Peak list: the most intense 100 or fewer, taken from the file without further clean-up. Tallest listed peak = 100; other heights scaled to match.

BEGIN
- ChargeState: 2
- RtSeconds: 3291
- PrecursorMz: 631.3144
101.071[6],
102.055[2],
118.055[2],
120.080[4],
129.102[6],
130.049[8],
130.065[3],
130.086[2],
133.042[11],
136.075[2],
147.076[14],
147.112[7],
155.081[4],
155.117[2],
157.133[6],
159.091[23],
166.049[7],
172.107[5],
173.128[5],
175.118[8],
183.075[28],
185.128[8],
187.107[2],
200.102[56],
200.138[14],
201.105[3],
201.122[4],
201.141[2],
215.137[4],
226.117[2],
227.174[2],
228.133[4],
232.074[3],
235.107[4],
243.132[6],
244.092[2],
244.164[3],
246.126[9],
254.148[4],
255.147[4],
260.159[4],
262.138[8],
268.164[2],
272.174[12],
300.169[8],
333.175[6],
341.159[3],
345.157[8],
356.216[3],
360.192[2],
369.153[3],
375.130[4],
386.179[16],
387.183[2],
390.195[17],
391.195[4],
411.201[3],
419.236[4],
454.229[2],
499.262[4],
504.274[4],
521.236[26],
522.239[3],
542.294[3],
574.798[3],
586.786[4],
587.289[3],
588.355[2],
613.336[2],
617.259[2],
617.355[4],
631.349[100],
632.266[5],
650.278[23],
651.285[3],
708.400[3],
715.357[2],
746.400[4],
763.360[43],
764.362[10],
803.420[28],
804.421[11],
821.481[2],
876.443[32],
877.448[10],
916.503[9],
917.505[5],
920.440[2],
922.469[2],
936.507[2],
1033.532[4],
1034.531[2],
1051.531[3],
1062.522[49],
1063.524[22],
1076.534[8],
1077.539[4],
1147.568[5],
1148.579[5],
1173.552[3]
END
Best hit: AQWLLEMGADK [99%]
Elemental formula: C56H88N14O17S | Error: -2.4 ppm | Matched intensity: 54% | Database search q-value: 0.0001 | Protein match: Myotrophin-like (LOC116307112, A0A6P8J7P5) | Neutral mass: 1260.614 Da | Termini: one end was not made by the enzyme
Ion assignments:
- imm. Q, 101.071
- imm. E, 102.055
- y1-H2O, 129.102
- y1-NH3, 130.086
- y1, 147.112
- imm. W, 159.091
- a2, 172.107
- b2-NH3, 183.075
- b2, 200.102
- b2+i, 201.105
- LE-CO internal, 215.137
- LL internal, 227.174
- LE internal, 243.132
- GAD internal, 244.092
- y2, 262.138
- WL-CO internal, 272.174
- WL internal, 300.169
- y3, 333.175
- LLE internal, 356.216
- b3-NH3, 369.153
- MGAD internal, 375.130
- b3, 386.179
- b3+i, 387.183
- y4, 390.195
- b4, 499.262
- y5, 521.236
- y5+i, 522.239
- WLLE internal, 542.294
- y10-H2O^2, 586.786
- y10-H2O^2+i, 587.289
- y6, 650.278
- y6+i, 651.285
- y7, 763.360
- y7+i, 764.362
- y8, 876.443
- y8+i, 877.448
- y9, 1062.522
- y9+i, 1063.524
- y10-NH3, 1173.552

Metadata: The biological material was derived from Actinia fragacea. Experimental condition: extract: SDT buffer protein extract, trypsin digest. Digestion protease: trypsin. Fragmentation by HCD; spectra measured on Q Exactive HF.